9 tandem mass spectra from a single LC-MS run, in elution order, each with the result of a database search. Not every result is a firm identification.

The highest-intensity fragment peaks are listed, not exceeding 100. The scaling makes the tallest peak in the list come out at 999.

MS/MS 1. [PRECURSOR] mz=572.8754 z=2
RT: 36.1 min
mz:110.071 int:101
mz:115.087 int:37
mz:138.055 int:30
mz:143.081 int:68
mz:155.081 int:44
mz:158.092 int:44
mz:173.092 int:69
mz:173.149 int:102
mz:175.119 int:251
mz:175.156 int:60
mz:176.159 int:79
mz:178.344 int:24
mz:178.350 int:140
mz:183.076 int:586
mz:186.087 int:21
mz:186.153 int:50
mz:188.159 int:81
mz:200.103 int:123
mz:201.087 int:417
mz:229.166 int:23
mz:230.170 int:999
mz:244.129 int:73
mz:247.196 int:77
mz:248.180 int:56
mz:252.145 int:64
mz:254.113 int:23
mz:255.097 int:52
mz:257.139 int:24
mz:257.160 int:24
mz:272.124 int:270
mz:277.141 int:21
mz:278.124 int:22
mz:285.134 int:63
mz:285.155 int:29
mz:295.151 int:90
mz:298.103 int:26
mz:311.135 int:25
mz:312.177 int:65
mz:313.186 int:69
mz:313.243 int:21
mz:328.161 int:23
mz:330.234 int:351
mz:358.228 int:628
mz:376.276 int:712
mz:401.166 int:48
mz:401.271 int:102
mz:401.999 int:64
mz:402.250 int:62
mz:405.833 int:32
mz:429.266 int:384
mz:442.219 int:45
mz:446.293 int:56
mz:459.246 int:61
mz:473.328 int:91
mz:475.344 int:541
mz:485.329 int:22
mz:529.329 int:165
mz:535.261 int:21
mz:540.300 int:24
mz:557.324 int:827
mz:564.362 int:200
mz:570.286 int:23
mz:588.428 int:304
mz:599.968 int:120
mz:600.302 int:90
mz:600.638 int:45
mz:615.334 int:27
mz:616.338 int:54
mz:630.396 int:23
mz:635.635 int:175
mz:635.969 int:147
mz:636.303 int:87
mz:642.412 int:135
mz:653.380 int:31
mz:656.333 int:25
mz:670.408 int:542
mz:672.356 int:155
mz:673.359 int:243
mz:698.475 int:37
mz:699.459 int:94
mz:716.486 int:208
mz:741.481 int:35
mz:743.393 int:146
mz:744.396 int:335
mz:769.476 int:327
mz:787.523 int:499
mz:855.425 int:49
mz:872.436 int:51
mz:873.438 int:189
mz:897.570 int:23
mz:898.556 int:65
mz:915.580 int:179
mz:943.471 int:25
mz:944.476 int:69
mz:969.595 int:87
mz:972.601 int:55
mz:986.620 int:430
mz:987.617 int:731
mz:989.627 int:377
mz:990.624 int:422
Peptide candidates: no peptide assigned
Neutral mass: 1143.736 Da

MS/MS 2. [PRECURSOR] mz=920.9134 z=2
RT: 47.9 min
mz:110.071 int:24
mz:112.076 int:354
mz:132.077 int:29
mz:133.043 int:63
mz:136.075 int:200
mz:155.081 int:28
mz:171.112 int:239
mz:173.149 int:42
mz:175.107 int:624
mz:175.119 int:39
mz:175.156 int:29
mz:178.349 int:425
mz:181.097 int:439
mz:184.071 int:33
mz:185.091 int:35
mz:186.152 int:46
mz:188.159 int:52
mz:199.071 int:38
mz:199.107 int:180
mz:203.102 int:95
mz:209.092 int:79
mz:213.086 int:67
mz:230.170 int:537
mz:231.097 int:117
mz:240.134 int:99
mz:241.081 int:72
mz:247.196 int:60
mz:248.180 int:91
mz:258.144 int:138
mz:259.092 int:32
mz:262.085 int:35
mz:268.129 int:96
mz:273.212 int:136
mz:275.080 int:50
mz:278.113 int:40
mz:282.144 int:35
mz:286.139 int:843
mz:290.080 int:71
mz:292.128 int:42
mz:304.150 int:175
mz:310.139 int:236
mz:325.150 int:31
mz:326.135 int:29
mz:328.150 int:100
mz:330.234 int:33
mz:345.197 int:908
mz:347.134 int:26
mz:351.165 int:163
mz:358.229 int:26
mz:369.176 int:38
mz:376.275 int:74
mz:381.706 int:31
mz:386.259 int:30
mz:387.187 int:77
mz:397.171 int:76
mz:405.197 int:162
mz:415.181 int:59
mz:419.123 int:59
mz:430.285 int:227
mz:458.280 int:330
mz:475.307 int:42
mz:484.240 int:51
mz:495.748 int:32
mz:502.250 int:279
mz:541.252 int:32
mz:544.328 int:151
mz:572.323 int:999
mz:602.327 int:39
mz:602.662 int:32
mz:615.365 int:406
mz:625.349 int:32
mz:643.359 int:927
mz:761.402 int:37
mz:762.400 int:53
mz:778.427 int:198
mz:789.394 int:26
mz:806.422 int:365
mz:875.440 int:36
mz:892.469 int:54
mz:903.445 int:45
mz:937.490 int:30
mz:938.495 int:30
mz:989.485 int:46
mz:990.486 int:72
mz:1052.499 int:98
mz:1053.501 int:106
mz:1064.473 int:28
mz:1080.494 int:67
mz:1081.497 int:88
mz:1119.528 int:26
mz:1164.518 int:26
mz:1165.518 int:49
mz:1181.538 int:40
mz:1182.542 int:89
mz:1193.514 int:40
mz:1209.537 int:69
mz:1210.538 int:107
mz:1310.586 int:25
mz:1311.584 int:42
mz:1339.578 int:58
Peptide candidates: none found
Neutral mass: 1839.812 Da

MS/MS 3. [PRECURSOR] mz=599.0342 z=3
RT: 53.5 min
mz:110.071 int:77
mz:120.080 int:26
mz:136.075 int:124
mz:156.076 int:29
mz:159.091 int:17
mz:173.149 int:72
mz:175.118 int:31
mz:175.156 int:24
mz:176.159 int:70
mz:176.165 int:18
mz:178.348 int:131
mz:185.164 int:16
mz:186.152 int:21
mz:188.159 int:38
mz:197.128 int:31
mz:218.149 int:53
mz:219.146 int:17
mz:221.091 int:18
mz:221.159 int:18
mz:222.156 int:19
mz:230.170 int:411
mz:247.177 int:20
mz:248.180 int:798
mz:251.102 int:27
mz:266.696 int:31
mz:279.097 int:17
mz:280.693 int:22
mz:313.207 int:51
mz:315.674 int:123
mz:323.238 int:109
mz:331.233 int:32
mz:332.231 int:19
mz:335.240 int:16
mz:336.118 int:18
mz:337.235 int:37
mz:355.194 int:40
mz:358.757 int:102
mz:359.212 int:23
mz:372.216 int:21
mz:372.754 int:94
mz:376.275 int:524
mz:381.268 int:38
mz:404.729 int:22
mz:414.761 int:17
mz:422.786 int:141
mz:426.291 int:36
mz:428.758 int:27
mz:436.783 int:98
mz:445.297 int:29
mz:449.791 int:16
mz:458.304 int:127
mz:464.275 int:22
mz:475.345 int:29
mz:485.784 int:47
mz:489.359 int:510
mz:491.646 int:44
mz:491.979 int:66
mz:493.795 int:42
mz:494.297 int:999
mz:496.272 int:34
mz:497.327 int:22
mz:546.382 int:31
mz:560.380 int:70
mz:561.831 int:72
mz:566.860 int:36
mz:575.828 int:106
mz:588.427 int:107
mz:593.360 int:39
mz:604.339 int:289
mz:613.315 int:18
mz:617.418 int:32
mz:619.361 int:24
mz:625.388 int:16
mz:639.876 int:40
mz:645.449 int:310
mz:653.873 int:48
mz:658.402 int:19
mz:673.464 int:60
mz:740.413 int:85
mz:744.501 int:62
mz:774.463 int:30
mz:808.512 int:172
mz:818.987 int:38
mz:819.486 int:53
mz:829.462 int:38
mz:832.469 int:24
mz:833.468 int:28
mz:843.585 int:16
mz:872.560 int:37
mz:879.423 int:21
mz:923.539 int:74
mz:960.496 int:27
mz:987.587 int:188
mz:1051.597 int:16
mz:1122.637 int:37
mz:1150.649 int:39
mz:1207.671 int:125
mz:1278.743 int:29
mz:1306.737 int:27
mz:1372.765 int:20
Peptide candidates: unidentified
Neutral mass: 1794.081 Da

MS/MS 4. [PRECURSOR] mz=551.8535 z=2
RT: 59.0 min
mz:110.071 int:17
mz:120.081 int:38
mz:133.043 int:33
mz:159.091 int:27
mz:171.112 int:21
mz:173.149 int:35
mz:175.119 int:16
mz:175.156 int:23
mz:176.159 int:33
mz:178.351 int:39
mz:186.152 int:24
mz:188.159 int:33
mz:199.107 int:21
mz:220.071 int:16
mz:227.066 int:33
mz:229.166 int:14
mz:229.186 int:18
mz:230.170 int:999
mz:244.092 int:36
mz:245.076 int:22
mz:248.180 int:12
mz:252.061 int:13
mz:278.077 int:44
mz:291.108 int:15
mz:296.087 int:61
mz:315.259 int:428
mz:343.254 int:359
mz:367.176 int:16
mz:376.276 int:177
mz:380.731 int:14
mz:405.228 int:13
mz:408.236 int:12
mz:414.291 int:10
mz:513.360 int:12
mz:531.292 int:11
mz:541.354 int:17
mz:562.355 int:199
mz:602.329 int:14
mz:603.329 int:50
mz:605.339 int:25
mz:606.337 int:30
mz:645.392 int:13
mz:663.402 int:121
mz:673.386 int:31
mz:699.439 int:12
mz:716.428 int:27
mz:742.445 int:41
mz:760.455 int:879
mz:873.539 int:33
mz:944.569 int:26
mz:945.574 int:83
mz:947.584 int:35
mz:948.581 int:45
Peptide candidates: not identified
Neutral mass: 1101.692 Da

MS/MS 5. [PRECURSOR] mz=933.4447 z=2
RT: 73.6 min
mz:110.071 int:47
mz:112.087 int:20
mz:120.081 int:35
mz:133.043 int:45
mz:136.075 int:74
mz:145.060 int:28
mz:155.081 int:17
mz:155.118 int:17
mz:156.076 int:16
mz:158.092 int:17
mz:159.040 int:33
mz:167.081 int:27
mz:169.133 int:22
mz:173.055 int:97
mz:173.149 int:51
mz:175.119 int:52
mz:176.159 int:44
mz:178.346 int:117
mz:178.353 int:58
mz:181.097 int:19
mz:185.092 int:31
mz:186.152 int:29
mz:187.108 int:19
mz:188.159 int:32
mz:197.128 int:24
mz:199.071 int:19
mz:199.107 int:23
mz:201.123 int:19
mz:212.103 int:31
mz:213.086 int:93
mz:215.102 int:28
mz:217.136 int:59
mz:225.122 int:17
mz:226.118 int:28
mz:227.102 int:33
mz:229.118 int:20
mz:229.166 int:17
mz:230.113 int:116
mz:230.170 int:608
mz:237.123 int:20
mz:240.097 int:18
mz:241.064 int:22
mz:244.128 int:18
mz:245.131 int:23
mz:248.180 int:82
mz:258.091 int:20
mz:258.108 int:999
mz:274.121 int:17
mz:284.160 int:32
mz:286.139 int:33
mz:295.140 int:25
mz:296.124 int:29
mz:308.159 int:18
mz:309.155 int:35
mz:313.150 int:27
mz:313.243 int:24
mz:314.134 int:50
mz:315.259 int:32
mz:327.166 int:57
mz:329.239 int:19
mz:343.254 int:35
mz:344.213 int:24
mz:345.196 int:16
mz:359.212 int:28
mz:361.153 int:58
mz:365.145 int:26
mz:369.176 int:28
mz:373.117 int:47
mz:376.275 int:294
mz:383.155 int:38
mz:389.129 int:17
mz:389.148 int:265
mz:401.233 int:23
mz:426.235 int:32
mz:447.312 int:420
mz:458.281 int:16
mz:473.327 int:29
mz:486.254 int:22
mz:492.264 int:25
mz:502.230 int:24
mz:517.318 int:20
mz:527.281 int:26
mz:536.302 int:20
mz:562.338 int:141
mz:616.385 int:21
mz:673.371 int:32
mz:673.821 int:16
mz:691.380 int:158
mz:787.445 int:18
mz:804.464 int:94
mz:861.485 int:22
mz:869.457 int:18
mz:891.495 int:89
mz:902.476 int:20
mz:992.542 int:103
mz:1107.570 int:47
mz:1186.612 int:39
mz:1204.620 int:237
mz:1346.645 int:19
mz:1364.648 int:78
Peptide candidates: none found
Neutral mass: 1864.875 Da

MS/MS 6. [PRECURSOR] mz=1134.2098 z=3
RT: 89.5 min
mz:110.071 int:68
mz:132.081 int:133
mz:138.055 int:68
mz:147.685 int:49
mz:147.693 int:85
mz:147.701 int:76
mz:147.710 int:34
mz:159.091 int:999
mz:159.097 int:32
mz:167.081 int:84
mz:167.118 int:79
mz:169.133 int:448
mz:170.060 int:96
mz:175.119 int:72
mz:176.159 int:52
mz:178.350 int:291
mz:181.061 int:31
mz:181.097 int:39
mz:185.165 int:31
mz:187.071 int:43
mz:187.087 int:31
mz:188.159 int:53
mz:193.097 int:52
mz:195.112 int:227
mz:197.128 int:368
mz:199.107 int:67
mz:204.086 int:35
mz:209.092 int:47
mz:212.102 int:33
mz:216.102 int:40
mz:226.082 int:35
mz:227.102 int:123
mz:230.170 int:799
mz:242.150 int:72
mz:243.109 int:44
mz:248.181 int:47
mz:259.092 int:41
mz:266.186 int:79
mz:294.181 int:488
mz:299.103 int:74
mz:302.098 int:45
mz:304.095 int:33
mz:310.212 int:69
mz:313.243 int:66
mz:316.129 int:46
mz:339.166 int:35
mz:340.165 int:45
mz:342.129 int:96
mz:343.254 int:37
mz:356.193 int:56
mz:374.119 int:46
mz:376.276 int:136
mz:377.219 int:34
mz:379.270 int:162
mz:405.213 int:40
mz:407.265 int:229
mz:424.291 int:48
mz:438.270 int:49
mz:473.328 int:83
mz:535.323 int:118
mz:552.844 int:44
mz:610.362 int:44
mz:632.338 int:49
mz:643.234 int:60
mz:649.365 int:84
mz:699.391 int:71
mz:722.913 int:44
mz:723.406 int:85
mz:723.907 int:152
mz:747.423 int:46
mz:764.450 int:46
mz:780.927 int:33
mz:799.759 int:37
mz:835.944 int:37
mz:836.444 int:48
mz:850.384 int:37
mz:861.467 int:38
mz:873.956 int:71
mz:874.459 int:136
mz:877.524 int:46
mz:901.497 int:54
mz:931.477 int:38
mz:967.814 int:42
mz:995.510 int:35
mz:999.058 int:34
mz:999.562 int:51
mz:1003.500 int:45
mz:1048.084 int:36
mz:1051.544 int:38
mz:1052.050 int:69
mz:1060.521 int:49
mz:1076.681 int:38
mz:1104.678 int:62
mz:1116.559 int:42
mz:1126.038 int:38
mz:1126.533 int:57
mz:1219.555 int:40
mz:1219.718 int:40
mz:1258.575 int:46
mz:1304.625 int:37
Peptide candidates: none found
Neutral mass: 3399.608 Da

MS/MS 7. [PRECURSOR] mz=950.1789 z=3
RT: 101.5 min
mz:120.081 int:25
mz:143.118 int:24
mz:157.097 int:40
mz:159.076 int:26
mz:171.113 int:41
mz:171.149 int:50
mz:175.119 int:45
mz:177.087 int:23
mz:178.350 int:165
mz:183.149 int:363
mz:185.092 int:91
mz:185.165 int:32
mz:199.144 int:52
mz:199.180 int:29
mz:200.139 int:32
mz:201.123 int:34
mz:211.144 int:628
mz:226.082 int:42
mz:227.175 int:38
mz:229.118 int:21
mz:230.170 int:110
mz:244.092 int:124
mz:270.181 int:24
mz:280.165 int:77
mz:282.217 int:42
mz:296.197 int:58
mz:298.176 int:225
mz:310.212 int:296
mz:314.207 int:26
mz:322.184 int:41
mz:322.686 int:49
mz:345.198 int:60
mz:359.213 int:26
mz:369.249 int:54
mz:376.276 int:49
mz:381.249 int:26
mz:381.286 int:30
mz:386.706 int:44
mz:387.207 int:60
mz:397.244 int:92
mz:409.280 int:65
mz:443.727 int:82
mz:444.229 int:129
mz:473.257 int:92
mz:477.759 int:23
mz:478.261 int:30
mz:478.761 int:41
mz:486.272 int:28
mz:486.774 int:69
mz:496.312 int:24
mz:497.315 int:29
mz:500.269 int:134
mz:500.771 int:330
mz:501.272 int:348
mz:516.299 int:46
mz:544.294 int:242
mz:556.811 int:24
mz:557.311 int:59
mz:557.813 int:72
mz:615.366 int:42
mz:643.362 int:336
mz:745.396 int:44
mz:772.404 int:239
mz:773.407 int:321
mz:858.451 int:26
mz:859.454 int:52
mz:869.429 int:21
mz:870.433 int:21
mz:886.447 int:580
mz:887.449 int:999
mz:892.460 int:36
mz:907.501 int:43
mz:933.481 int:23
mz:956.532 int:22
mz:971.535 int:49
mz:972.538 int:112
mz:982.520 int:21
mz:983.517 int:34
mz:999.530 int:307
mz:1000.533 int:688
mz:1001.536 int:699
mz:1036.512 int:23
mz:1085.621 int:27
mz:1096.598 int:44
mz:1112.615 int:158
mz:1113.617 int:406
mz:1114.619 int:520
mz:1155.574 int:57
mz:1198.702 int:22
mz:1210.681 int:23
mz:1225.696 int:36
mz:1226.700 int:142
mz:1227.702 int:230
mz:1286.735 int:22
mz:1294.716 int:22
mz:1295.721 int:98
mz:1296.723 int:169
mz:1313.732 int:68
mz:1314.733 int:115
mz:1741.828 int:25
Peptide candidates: unidentified
Neutral mass: 2847.515 Da

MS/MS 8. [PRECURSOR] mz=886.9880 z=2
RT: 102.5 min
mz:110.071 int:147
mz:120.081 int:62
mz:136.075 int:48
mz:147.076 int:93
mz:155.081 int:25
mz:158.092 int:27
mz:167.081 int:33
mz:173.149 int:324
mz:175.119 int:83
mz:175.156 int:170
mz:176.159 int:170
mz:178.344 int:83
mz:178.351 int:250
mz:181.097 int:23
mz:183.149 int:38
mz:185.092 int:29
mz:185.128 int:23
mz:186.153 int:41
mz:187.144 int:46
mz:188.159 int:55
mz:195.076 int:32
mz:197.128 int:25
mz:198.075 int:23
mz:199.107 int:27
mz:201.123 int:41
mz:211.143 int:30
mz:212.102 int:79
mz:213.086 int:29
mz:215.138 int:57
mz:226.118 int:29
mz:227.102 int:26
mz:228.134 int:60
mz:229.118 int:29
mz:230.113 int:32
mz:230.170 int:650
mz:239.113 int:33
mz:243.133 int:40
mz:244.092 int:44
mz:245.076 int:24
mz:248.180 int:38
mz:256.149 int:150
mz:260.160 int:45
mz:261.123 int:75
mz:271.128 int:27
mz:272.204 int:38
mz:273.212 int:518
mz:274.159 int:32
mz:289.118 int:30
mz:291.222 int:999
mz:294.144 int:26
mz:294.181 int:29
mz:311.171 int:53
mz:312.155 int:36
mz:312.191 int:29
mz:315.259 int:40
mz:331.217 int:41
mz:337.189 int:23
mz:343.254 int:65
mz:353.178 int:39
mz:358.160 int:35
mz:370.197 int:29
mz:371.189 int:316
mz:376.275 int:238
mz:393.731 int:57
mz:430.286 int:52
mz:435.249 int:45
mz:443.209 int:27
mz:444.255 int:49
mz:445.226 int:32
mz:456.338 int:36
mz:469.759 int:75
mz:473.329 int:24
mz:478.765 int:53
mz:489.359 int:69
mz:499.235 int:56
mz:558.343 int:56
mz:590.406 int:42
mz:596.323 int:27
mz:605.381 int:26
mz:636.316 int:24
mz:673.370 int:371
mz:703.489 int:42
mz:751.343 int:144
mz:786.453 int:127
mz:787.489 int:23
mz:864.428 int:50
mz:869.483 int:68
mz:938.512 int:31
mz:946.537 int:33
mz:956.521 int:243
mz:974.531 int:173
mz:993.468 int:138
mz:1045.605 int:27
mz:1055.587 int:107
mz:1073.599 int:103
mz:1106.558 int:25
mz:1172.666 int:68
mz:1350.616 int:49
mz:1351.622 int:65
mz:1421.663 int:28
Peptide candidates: unassigned
Neutral mass: 1771.961 Da

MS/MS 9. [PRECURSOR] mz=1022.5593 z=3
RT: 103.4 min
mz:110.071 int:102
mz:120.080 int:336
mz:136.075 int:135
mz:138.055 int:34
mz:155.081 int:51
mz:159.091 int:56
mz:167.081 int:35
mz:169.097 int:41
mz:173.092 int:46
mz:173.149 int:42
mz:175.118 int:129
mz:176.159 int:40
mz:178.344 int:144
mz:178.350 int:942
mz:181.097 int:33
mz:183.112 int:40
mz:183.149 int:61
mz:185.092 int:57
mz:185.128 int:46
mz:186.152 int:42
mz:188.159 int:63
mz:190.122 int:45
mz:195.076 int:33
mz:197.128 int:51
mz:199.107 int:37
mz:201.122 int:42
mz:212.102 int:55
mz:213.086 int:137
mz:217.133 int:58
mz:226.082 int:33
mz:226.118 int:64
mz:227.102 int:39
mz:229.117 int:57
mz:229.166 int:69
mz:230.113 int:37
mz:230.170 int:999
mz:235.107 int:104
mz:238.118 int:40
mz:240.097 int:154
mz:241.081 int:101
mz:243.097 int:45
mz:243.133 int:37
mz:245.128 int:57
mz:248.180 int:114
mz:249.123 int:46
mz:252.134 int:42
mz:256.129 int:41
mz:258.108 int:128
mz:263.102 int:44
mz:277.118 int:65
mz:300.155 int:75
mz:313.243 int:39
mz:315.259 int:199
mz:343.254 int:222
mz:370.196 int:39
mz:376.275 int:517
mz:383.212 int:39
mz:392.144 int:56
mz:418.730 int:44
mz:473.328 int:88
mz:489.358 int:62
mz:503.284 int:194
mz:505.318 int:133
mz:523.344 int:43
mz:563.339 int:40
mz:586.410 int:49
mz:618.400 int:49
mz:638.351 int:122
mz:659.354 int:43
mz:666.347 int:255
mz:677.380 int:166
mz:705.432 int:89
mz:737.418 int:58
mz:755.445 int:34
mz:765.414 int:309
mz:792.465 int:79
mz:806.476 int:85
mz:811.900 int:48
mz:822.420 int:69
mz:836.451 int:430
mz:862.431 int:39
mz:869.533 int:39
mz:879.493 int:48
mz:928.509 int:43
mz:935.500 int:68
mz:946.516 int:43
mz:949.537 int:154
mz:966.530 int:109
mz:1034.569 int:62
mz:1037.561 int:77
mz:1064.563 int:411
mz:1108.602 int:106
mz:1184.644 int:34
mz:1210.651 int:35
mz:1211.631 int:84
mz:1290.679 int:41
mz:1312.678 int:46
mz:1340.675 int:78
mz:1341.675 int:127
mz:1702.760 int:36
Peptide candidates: no reliable match
Neutral mass: 3064.656 Da

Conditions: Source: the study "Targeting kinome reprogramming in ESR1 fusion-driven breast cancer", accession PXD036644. The study's record names Homo sapiens and Mus musculus. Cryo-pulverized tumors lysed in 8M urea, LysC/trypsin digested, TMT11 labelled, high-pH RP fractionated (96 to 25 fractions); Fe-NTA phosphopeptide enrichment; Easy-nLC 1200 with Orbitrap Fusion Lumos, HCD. Experimental condition: material: patient-derived xenograft tumor; clinical group: ER-positive breast cancer; fraction: 05. The digest was prepared with trypsin. Peptides were fragmented with HCD.